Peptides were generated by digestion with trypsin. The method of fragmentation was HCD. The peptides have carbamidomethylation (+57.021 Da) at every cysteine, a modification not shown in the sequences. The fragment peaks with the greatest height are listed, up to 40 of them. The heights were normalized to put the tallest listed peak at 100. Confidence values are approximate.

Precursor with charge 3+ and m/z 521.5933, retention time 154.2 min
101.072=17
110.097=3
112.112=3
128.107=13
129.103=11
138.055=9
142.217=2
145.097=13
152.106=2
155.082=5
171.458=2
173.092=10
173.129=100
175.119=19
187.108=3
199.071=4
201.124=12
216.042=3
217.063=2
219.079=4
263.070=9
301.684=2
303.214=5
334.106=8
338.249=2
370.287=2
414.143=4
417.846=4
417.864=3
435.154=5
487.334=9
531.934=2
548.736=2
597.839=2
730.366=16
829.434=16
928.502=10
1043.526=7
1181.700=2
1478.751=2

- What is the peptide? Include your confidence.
  TVTAM[Oxidation]DVVY[Phospho]ALKR, probability 0.99

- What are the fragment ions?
  145.10 internal-TA-28; 155.08 internal-TA-18; 173.09 internal-TA; 173.13 a2; 175.12 y1; 201.12 b2; 216.04 Imm-Y(ph); 219.08 internal-AM[Oxidation]; 263.07 internal-M[Oxidation]D; 303.21 y2; 334.11 internal-AM[Oxidation]D; 414.14 internal-VY[Phospho]A; 435.15 internal-TAM[Oxidation]D; 487.33 y4; 730.37 y5; 829.43 y6; 928.50 y7; 1043.53 y8

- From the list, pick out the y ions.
  y1, y2, y4, y5, y6, y7 and y8.

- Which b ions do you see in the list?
  b2.

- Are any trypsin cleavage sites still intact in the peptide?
  1 altogether: after K12.